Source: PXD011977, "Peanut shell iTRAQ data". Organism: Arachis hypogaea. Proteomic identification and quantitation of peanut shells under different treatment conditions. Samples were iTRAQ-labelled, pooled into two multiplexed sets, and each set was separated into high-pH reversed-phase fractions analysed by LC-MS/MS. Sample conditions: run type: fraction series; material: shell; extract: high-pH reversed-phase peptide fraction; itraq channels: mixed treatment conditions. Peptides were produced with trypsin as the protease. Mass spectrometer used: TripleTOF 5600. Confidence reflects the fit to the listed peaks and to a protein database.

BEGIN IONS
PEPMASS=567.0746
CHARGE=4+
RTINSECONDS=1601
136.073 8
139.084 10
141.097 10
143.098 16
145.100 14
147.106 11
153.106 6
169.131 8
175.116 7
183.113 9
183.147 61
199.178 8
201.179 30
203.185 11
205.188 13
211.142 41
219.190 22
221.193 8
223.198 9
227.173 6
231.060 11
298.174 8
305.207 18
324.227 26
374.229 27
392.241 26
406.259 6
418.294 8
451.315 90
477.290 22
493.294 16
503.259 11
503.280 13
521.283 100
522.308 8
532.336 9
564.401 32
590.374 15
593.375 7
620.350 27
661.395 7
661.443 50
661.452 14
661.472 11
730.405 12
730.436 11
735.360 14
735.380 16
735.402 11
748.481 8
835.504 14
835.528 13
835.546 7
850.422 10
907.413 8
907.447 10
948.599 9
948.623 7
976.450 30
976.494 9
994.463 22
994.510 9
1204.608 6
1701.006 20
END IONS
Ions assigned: 298.174 = internal SPI | 324.227 = internal PII | 392.241 = b1 | 451.315 = y1 | 493.294 = a2 | 503.280 = b2-18 | 521.283 = b2 | 564.401 = y2 | 620.350 = b3 | 661.452 = y3 | 735.380 = b4 | 748.481 = y4 | 835.528 = y5 | 850.422 = b5 | 907.447 = b6 | 948.599 = y6 | 976.450 = b7-18 | 994.463 = b7 | 1204.608 = b9
Call: (itraq8)-SEVDN(deam)GSPIIISSPLK(itraq8)
Confidence: 95%
Alternatives: nothing close
Mods: an iTRAQ 8-plex tag on the N-terminus, deamidation on N5 and an iTRAQ 8-plex tag on K16 | Calculated mass: 2264.2725 Da | Intensity explained: 43% | Backbone bonds with an ion: 14 of 15 | Species: Arachis hypogaea | Neutral mass: 2264.269 Da